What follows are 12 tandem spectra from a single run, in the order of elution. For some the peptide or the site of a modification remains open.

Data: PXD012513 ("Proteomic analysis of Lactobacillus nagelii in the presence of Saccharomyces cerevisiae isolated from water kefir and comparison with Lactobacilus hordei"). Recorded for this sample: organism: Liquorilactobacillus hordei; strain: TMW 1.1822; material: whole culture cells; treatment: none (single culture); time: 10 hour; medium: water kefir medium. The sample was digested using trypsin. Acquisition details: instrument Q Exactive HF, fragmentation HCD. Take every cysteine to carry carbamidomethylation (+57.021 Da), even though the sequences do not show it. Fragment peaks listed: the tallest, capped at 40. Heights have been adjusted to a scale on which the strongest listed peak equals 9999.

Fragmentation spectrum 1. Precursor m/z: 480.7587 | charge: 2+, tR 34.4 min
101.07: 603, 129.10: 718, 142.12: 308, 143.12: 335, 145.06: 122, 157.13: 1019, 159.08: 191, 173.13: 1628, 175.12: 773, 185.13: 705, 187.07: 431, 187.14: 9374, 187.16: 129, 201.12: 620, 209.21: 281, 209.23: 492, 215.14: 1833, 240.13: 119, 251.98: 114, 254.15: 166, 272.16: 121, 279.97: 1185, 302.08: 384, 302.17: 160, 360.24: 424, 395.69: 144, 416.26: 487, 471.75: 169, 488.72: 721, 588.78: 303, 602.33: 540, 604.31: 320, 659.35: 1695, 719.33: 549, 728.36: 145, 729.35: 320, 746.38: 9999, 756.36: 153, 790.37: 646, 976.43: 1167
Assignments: y1 +R (175.12); y3 +LQ (416.26); y5 +GE (602.33); y6 +G (659.35); y7 +S (746.38); b2 +TL (215.14); b3 +S (302.17); y7-H2O (728.36); y7-NH3 (729.35); a2 (187.14); precursor-H2O^2 (471.75); int SG (145.06); int GE-CO (159.08); int LS-CO (173.13); int GE (187.07); int LS (201.12); Q immonium (101.07)
Proposed sequence: TLSGGELQR (prob. 0.99)

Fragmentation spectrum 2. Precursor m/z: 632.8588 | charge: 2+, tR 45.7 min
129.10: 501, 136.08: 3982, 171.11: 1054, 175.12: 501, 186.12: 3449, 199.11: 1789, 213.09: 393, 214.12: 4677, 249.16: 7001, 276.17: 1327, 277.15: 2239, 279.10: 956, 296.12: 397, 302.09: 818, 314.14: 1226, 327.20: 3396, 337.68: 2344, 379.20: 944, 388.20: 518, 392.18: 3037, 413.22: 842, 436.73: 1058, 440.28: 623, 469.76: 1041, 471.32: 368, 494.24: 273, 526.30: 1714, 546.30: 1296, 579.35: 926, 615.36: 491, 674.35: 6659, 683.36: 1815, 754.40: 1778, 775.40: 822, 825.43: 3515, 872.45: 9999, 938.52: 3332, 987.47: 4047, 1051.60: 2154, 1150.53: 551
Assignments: y1 +R (175.12); y5 (546.30); y6 +H (683.36); y7 +A (754.40); y8 +A (825.43); y8^2 (413.22); y9 +I (938.52); y9^2 (469.76); y10 +I (1051.60); y10^2 (526.30); b2 +NV (214.12); b3 +I (327.20); b4 +I (440.28); a2 (186.12)
Proposed sequence: NVIIAAHGNSLR (prob. 0.99)

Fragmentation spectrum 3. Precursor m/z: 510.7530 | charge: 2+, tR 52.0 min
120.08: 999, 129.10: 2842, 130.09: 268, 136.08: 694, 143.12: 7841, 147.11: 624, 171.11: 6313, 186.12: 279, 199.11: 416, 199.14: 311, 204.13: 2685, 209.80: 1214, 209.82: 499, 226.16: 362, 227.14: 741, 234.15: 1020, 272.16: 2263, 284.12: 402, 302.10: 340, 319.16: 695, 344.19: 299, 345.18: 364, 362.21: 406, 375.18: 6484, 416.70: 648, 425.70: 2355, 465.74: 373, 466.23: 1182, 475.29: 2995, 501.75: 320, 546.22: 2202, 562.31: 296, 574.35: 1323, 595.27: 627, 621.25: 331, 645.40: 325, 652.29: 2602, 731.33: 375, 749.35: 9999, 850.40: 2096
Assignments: no assignments
Proposed sequence: unidentified

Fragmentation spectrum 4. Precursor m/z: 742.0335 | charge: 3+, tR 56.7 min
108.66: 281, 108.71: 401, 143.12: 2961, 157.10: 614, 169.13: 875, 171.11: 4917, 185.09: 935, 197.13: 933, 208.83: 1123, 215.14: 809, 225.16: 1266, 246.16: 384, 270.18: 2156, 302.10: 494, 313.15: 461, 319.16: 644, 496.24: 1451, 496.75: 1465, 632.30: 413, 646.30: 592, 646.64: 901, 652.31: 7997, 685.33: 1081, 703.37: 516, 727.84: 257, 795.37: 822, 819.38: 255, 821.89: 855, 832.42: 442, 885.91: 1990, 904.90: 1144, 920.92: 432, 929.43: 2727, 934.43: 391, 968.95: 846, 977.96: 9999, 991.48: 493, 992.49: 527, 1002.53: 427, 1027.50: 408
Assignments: y3 +GDK (319.16); y6 +LRD (703.37); y7 +E (832.42); y9 +AV (1002.53); y13^2 (727.84); y15^2 +ST (821.89); y17^2 +GA (885.91); y18^2 +S (929.43); y19^2 +P (977.96); y19^3 (652.31); y20^2 +V (1027.50); y20^3 (685.33); b2 +GI (171.11); b3 +V (270.18); y18-NH3^2 (920.92); y19-H2O^2 (968.95); a2 (143.12); int PS-CO (157.10); int VP-CO (169.13); int PS (185.09); int VP (197.13); int PSGA (313.15)
Proposed sequence: GIVPSGASTGEHEAVELRDGDK (prob. 0.90)

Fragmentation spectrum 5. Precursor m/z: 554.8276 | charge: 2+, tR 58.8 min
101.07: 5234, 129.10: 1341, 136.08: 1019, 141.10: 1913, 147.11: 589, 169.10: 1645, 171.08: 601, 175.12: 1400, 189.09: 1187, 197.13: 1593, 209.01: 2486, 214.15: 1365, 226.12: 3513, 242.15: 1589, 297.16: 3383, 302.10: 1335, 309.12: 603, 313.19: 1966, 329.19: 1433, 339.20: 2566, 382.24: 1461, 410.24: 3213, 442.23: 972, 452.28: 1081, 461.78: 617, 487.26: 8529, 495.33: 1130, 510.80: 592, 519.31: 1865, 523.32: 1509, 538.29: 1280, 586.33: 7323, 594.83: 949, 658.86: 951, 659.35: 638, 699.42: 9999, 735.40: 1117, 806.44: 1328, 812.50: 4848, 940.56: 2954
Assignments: y1 +R (175.12); y3 +PG (329.19); y5 +GT (487.26); y6 +V (586.33); y7 +L (699.42); y8 +I (812.50); y9 +Q (940.56); y10^2 +P (519.31); b2 +AP (169.10); b3 +Q (297.16); b4 +I (410.24); b5 +L (523.32); y9-H2O^2 (461.78); y10-NH3^2 (510.80); a2 (141.10); a4 (382.24); a5 (495.33); int QI-CO (214.15); int PQ (226.12); int QI (242.15); int PQI (339.20); int PQIL (452.28); Q immonium (101.07)
Proposed sequence: APQILVGTPGR (prob. 0.99)

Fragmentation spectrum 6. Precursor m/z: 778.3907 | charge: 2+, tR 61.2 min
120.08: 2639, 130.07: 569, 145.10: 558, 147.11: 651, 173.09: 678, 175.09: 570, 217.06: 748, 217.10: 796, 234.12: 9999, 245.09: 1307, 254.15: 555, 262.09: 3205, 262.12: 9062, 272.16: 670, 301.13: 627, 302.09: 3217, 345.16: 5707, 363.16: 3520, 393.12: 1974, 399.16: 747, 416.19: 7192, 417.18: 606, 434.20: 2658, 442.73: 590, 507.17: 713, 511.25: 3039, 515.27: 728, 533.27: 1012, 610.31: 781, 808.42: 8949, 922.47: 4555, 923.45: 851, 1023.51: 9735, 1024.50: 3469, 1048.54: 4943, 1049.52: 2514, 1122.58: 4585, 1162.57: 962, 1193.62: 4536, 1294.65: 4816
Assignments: y1 +K (147.11); y4 +NSY (511.25); y5 +V (610.31); y7 +PT (808.42); y8 +N (922.47); y9 +T (1023.51); y10 +V (1122.58); y11 +A (1193.62); y12 +T (1294.65); b2 +NF (262.12); b3 +T (363.16); b4 +A (434.20); b5 +V (533.27); b2-NH3 (245.09); b3-H2O (345.16); b4-H2O (416.19); b4-NH3 (417.18); b5-H2O (515.27); a2 (234.12); int TA-CO (145.10); int TA (173.09); int TAV-H2O (254.15); int TAV (272.16); F immonium (120.08)
Proposed sequence: NFTAVTNPTVNSYK (prob. 0.99)

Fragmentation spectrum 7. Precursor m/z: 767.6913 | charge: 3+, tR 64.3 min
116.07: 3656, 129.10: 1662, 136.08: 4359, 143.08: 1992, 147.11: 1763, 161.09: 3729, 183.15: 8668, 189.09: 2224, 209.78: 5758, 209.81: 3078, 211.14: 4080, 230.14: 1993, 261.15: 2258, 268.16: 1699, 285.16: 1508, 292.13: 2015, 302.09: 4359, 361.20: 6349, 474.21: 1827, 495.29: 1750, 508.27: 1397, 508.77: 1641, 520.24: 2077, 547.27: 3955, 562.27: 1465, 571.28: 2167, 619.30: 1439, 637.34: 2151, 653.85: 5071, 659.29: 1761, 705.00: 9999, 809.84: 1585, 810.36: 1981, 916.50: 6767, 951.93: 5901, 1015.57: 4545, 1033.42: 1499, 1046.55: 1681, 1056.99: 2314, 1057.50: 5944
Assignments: y1 +K (147.11); y6 (659.29); y9 +CDV (1033.42); y14^2 (809.84); y17^2 +GQV (951.93); y19^2 +PL (1056.99); y19^3 (705.00); b2 +ST (189.09); y1-H2O (129.10); a2 (161.09)
Proposed sequence: STPLGQVVTQQECDVCHGTGK (prob. 0.90)

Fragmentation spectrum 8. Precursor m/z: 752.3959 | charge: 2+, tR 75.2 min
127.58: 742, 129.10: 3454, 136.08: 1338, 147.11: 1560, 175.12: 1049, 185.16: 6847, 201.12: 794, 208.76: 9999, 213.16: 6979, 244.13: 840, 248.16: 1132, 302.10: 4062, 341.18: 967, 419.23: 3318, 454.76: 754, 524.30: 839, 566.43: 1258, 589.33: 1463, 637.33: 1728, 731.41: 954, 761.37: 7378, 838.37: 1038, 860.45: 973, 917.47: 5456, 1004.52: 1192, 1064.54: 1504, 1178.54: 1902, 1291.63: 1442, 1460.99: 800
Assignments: y1 +K (147.11); y4 +SNA (419.23); y6 +AV (589.33); y8 +GD (761.37); y9 +V (860.45); y10 +G (917.47); y12 +NM(ox) (1178.54); y13 +I (1291.63); b2 +IV (213.16); y1-H2O (129.10); y2-NH3 (201.12); a2 (185.16)
Proposed sequence: IVINM(ox)GVGDAVSNAK (prob. 0.99)

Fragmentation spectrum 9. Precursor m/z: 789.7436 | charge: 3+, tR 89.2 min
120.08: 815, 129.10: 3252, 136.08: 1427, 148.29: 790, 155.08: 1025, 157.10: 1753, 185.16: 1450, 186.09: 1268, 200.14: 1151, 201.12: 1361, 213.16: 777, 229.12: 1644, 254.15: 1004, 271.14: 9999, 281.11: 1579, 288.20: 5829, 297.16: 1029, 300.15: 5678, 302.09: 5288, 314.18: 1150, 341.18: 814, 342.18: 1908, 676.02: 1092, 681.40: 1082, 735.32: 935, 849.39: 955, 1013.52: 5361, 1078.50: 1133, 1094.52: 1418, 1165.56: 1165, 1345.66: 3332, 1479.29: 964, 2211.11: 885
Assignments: y2 +IR (288.20); y9 (1078.50); y12 +PGI (1345.66); y19^2 (1013.52); y21 +NA (2211.11); b2 +GV (157.10); b3 +N (271.14); b4 +A (342.18); a2 (129.10); a4 (314.18); int PG (155.08); int NA (186.09); int SI (201.12); int DI (229.12); int PGV (254.15); int PGVS (341.18)
Proposed sequence: GVNAPGVSINLPGITEKDSDDIR (prob. 0.90)

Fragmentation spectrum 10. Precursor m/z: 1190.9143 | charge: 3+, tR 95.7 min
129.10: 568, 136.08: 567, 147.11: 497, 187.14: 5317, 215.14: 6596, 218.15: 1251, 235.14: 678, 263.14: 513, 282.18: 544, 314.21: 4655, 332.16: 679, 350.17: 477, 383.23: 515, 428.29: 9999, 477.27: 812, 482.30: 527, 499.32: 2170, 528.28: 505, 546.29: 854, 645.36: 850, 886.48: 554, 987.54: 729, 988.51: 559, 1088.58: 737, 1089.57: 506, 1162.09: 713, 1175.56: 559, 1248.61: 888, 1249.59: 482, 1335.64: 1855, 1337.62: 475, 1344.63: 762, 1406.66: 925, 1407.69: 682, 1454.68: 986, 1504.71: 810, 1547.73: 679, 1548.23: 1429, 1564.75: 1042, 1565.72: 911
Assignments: y1 +K (147.11); y2 +A (218.15); y4 +PL (428.29); y5 +A (499.32); y8 +NCL (886.48); y9 +T (987.54); y10 +T (1088.58); y11 +C (1248.61); y12 +S (1335.64); y13 +A (1406.66); y15 +SA (1564.75); y22^2 (1175.56); y27^2 (1454.68); y29^2 +SV (1547.73); b2 +TI (215.14); b3 +V (314.21); b4 +Y (477.27); b22^2 (1162.09); y1-H2O (129.10); y5-NH3 (482.30); b5-H2O (546.29); b6-H2O (645.36); a2 (187.14); int VY-CO (235.14); int VY (263.14); int LAP (282.18); int VYS-H2O (332.16); int VYS (350.17); Y immonium (136.08); y29^2 13C (1548.23)
Proposed sequence: TIVYSVNDDTLTNDDKIVSAASCTTNCLAPLAK (prob. 0.99)

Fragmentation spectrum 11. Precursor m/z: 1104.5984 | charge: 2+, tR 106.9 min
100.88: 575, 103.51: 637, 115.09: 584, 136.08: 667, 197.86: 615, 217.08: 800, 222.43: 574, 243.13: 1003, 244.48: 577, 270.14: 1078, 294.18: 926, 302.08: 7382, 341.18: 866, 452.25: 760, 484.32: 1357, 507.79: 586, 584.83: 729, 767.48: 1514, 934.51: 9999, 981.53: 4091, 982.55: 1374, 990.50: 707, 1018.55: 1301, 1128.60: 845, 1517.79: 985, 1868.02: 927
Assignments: y4 (452.25); y15 (1517.79); y19 (1868.02); y19^2 (934.51); y21^2 +PA (1018.55); b3 +ATP (270.14); b4 +A (341.18); int PPV (294.18)
Proposed sequence: ATPAPPVGPALGQAGINIMGFTK (prob. 0.60)

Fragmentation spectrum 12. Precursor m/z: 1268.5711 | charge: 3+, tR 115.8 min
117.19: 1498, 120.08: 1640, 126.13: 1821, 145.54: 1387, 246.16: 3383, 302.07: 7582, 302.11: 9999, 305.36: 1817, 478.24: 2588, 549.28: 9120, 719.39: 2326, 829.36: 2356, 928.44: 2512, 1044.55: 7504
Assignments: y2 +AR (246.16); y4 +TM (478.24); y5 +A (549.28); y7 +AV (719.39); y10 +PVE (1044.55); b9 (829.36); b10 +V (928.44); F immonium (120.08)
Proposed sequence: AEASDVANAVFDGTDATMLSGESANGDYPVEAVATMAR (prob. 0.60)